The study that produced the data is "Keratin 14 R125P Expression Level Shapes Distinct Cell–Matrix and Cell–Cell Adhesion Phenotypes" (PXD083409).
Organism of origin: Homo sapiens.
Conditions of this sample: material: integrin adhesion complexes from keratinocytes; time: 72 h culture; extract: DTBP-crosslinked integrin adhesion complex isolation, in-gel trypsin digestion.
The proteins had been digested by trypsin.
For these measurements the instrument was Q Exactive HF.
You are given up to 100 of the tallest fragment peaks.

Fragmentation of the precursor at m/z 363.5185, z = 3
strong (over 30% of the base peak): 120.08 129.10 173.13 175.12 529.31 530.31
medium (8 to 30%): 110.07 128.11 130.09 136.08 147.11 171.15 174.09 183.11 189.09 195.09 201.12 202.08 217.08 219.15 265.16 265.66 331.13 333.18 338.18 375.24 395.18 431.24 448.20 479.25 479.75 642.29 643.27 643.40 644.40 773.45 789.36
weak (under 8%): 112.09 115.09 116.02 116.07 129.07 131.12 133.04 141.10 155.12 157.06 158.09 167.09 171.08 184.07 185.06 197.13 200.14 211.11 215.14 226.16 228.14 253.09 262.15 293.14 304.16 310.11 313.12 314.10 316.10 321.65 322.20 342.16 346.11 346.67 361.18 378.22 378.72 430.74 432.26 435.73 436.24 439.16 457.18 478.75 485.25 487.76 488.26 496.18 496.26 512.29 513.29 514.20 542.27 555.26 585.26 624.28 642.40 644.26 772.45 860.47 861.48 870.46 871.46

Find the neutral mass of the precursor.
1087.534 Da, found by subtracting 1.00728 from the m/z and multiplying the difference by 3.

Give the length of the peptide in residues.
It has 10 residues.

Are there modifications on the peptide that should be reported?
No modification to report.

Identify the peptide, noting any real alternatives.
TVVFGHDGEK
Probability: 99%

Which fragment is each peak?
{"110.07": "imm. H", "120.08": "imm. F", "129.10": "y1-H2O", "130.09": "y1-NH3", "147.11": "y1", "167.09": "y3++", "173.13": "a2", "183.11": "b2-H2O", "201.12": "b2", "293.14": "y5++", "304.16": "VFG internal", "310.11": "GHD internal", "321.65": "y6++", "333.18": "y3", "342.16": "FGH internal", "395.18": "y7++", "439.16": "HDGE internal", "448.20": "y4", "457.18": "FGHD internal", "485.25": "y9-H2O++", "585.26": "y5", "624.28": "y6-H2O", "642.29": "y6", "789.36": "y7"}

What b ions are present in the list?
b2.

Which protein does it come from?
Laminin subunit alpha-3 (LAMA3, Q16787), residues 3070 to 3079.